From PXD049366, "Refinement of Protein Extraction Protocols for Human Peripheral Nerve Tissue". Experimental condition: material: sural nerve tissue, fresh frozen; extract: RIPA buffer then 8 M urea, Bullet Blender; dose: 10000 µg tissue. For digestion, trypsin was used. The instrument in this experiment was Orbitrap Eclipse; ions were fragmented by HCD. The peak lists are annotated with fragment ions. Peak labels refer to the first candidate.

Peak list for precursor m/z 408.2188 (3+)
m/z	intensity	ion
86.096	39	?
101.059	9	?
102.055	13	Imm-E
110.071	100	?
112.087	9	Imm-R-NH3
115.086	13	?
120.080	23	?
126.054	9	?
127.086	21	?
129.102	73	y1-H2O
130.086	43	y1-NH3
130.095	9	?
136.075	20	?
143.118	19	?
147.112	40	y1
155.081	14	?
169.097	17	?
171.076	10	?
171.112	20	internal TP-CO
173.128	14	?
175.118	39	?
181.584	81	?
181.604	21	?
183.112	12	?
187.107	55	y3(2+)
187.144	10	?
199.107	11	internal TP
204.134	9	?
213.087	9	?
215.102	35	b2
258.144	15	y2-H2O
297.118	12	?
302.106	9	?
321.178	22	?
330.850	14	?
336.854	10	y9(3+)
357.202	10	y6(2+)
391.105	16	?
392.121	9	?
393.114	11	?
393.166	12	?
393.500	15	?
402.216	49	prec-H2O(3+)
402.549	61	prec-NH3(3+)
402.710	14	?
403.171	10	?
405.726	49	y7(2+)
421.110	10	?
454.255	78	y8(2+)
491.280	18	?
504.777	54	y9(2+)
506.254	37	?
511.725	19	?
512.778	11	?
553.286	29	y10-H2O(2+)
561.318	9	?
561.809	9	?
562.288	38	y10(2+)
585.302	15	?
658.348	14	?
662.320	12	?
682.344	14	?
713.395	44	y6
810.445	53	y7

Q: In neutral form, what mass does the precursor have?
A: 1221.635 Da, the result of (m/z minus 1.00728) times 3.

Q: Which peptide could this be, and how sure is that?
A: VDTPPPSRPEK
Match confidence: high, 99%